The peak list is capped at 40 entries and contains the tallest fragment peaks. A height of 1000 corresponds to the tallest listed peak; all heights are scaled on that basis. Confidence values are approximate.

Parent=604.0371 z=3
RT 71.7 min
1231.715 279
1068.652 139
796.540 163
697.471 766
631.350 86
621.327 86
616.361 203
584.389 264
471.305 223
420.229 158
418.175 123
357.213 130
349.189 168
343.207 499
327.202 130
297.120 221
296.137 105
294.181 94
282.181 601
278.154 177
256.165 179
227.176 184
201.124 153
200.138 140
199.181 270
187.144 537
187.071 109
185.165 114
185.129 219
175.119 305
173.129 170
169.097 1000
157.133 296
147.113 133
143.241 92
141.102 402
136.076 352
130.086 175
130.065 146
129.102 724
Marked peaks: [(136.076, "Imm-Y"), (141.102, "int(AP-28)"), (157.133, "a2"), (169.097, "int(AP)"), (173.129, "int(TV-28)"), (175.119, "y1"), (185.129, "b2"), (199.181, "int(LI-28)"), (201.124, "int(TV)"), (227.176, "int(LI)"), (282.181, "b3"), (343.207, "y3"), (471.305, "y4"), (584.389, "y5"), (616.361, "y11^2"), (697.471, "y6"), (796.540, "y7"), (1068.652, "y10"), (1231.715, "y11")]
Leading candidate: IAPALIYGNTVILKPAR (prob. 99%)
Elemental formula: C85H144N22O21
Calculated mass: 1809.0876 Da
Mass error: +1.0 ppm
Share of listed intensity explained: 63%
From protein: Aldehyde dehydrogenase, thermostable (aldHT, A0A0B6AKQ9)
Measured neutral mass: 1809.089 Da
Order not fixed by the main ion series: I1-A2, A4-I6, G8-T10, P15-A16

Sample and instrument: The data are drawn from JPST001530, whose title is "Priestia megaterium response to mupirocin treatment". Biological source: Priestia megaterium NBRC 15308 = ATCC 14581. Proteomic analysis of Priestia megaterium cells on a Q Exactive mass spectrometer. Conditions of this sample: strain: NBRC 15308 (ATCC 14581). The digest was prepared with trypsin. MS/MS acquired on Q Exactive.